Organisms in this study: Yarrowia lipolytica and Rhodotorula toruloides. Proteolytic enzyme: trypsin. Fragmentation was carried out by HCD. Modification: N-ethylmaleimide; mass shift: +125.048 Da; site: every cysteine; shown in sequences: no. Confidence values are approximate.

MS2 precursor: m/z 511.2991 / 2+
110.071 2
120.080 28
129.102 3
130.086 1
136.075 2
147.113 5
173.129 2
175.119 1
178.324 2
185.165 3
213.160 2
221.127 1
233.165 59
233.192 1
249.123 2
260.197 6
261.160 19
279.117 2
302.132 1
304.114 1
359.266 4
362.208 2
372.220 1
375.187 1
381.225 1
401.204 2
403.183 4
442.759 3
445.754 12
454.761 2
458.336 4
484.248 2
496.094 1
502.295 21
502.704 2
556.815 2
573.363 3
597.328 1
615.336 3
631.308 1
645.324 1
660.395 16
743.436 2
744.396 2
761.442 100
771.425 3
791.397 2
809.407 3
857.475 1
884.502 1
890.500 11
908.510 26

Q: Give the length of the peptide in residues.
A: Peptide length = 9 residues.

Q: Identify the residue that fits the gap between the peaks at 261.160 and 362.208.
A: Taking the difference yields 101.048, in agreement with threonine (T), residue mass 101.048.

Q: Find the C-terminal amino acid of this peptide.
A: Lysine, symbol K.

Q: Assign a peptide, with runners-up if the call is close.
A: {"LFTSDVVLK": "almost certain, 99%"}

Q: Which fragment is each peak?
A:
120.080 imm F
129.102 y1-H2O
130.086 y1-NH3
147.113 y1
185.165 int(VL-CO)
213.160 int(VL)
221.127 int(FT-CO)
233.165 a2
249.123 int(FT)
260.197 y2
261.160 b2
304.114 int(TSD)
359.266 y3
362.208 b3
372.220 y7-H2O²⁺
381.225 y7²⁺
401.204 int(SDVV)
403.183 int(TSDV)
445.754 y8-H2O²⁺
454.761 y8²⁺
458.336 y4
502.295 parent-H2O²⁺
573.363 y5
645.324 b6-H2O
660.395 y6
743.436 y7-H2O
744.396 b7-H2O
761.442 y7
857.475 b8-H2O
890.500 y8-H2O
908.510 y8